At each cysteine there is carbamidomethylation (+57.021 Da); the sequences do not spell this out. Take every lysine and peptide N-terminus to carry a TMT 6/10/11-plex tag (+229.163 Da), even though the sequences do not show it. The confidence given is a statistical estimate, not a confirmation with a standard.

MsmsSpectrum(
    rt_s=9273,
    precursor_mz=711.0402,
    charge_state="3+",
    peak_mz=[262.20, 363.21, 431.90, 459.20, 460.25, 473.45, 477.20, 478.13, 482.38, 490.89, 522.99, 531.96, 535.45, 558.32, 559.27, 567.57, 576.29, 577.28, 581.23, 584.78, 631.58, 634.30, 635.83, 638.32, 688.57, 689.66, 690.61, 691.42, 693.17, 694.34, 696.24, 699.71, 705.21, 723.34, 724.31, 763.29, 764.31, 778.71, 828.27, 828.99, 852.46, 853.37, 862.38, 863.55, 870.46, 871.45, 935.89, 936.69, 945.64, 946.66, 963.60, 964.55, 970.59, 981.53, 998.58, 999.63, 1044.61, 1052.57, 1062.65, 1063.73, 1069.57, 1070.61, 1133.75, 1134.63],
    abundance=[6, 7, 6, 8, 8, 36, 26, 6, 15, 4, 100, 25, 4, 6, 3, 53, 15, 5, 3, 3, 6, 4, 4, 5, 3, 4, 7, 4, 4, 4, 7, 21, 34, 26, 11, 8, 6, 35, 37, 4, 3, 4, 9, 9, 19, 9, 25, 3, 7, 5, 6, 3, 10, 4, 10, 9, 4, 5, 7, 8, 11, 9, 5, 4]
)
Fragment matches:
262.20  y_2
363.21  y_3
459.20  y_4-H2O
460.25  y_4-NH3
477.20  y_4
478.13  y_4 isotope
482.38  b_7++
522.99  b_8-H2O++
531.96  b_8++
567.57  b_9++
576.29  y_5
577.28  y_5 isotope
584.78  y_10++
634.30  b_4
723.34  y_6
724.31  y_6 isotope
763.29  b_5
778.71  b_12++
828.27  b_13++
852.46  y_7-H2O
853.37  y_7-NH3
862.38  b_6
870.46  y_7
871.45  y_7 isotope
935.89  b_15++
963.60  b_7
964.55  b_7 isotope
998.58  y_8
1062.65  b_8
1069.57  y_9
1070.61  y_9 isotope
Call: DFAAEVTVAQFFVNTSR (99%)
Mods: only the fixed ones | Molecular formula: C94[13C]4H148N23[15N]O29 | Monoisotopic mass: 2130.0949 Da | Precursor error: +1.8 ppm | Cleavages seen: 12 of 16 | Protein: Vault protein inter-alpha-trypsin domain (PAPYR_5583, A0ABQ8ULP1) | Position in protein: 41-57

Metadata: Taxonomy: Paratrimastix pyriformis. Recorded for this sample: material: cells; tmt channels: differential centrifugation subcellular fractions (LOPIT). The peptides come from proteins digested with trypsin. How were the spectra acquired? On Orbitrap Fusion, using CID. Expect fragment mass errors of up to 0.5 m/z.